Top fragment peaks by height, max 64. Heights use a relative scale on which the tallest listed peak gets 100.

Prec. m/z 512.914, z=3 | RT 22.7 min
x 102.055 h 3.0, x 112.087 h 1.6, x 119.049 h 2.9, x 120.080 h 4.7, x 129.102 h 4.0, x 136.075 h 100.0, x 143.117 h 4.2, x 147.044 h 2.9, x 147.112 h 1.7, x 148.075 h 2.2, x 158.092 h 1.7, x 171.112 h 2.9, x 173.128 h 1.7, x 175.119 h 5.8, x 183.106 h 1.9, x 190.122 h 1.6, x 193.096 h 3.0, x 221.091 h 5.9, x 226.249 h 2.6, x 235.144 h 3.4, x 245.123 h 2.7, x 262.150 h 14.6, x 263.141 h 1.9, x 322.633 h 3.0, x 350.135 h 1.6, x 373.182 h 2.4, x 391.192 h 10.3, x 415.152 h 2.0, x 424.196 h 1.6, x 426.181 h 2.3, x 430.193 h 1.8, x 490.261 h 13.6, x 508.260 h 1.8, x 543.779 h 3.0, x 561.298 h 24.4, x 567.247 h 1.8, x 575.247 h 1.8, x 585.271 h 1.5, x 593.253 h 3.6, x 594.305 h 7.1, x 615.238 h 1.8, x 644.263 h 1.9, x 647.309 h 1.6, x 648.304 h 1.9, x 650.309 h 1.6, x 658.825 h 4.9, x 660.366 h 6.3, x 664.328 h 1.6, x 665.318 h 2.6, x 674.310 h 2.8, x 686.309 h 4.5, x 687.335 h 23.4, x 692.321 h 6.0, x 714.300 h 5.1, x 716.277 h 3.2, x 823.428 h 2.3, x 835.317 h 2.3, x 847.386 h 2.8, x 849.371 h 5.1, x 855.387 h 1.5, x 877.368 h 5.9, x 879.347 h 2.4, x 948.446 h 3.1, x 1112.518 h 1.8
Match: no reliable match

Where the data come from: The digesting enzyme was trypsin. Acquisition instrument: Orbitrap Exploris 480.